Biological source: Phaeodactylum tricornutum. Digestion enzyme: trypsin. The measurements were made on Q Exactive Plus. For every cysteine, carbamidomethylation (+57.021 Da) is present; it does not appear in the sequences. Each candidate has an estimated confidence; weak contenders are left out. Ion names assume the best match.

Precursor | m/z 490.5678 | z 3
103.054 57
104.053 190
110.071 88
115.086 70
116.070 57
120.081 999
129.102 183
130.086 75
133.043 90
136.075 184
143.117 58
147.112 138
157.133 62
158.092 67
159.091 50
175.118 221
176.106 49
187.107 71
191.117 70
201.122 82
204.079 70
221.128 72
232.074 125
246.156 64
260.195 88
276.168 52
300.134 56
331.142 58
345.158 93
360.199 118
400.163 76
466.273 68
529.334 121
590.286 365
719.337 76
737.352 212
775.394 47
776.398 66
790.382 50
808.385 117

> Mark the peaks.
| m/z | ion |
|---|---|
| 175.12 | y1+ |
| 246.16 | y2+ |
| 360.20 | y3+ |
| 590.29 | y5+ |
| 737.35 | y6+ |
| 808.39 | y7+ |
| 158.09 | y1-NH3+ |
| 719.34 | y6-H2O+ |
| 790.38 | y7-H2O+ |
| 300.13 | b3-H2O+ |
| 187.11 | int SV |
| 204.08 | int CA-CO |
| 232.07 | int CA |
| 331.14 | int VCA |
| 345.16 | int CAL |
| 104.05 | immonium M |
| 120.08 | immonium F |
| 133.04 | immonium C(cam) |

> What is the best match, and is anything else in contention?
MSVCALAFTENAR
Confidence: 99%

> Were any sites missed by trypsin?
None were missed.